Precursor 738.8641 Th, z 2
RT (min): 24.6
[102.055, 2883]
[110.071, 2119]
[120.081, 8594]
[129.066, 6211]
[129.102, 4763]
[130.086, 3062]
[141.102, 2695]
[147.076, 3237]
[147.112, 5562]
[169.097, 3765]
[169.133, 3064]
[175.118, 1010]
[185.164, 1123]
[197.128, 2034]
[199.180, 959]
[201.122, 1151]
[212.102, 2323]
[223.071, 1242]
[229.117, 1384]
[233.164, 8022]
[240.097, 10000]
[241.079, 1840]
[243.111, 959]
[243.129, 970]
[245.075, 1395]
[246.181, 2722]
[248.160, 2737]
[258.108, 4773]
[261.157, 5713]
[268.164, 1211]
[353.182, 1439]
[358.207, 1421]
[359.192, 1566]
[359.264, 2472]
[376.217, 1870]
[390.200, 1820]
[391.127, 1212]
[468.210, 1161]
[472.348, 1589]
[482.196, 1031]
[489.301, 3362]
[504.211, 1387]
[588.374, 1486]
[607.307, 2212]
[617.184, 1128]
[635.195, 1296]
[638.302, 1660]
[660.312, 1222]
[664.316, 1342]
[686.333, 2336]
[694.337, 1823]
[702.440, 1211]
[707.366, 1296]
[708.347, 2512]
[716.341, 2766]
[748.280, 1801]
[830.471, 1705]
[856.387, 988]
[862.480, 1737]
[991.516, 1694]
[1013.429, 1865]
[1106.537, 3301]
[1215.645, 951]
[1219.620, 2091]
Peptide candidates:
  EQLDEC[Carbamidomethyl]TEIIVK: confident
Formula: C62H105N15O24S
Precursor error: -2.8 ppm
Intensity explained: 34%
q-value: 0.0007
Protein: Ornithine aminotransferase (OAT, Q6LFH8)
Observed mass: 1475.714 Da
Fragment ions:
[102.055, 2883] "a1"
[110.071, 2119] "n/a"
[120.081, 8594] "n/a"
[129.066, 6211] "n/a"
[129.102, 4763] "y1-H2O"
[130.086, 3062] "y1-NH3"
[141.102, 2695] "n/a"
[147.076, 3237] "n/a"
[147.112, 5562] "y1"
[169.097, 3765] "n/a"
[169.133, 3064] "n/a"
[175.118, 1010] "n/a"
[185.164, 1123] "n/a"
[197.128, 2034] "n/a"
[199.180, 959] "n/a"
[201.122, 1151] "n/a"
[212.102, 2323] "n/a"
[223.071, 1242] "n/a"
[229.117, 1384] "n/a"
[233.164, 8022] "n/a"
[240.097, 10000] "b2-H2O"
[241.079, 1840] "b2-NH3"
[243.111, 959] "n/a"
[243.129, 970] "n/a"
[245.075, 1395] "n/a"
[246.181, 2722] "y2"
[248.160, 2737] "n/a"
[258.108, 4773] "b2"
[261.157, 5713] "n/a"
[268.164, 1211] "n/a"
[353.182, 1439] "b3-H2O"
[358.207, 1421] "n/a"
[359.192, 1566] "n/a"
[359.264, 2472] "y3"
[376.217, 1870] "n/a"
[390.200, 1820] "n/a"
[391.127, 1212] "int. EC[Carbamidomethyl]T"
[468.210, 1161] "b4-H2O"
[472.348, 1589] "y4"
[482.196, 1031] "n/a"
[489.301, 3362] "n/a"
[504.211, 1387] "int. C[Carbamidomethyl]TEI"
[588.374, 1486] "n/a"
[607.307, 2212] "n/a"
[617.184, 1128] "n/a"
[635.195, 1296] "n/a"
[638.302, 1660] "n/a"
[660.312, 1222] "n/a"
[664.316, 1342] "n/a"
[686.333, 2336] "n/a"
[694.337, 1823] "n/a"
[702.440, 1211] "y6"
[707.366, 1296] "n/a"
[708.347, 2512] "n/a"
[716.341, 2766] "n/a"
[748.280, 1801] "n/a"
[830.471, 1705] "n/a"
[856.387, 988] "n/a"
[862.480, 1737] "n/a"
[991.516, 1694] "y8"
[1013.429, 1865] "n/a"
[1106.537, 3301] "y9"
[1215.645, 951] "n/a"
[1219.620, 2091] "y10"

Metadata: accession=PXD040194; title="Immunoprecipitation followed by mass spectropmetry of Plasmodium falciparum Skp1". Taxon: Plasmodium falciparum 3D7. The digestion used trypsin. Precursors were fragmented using HCD; instrument: Q Exactive HF.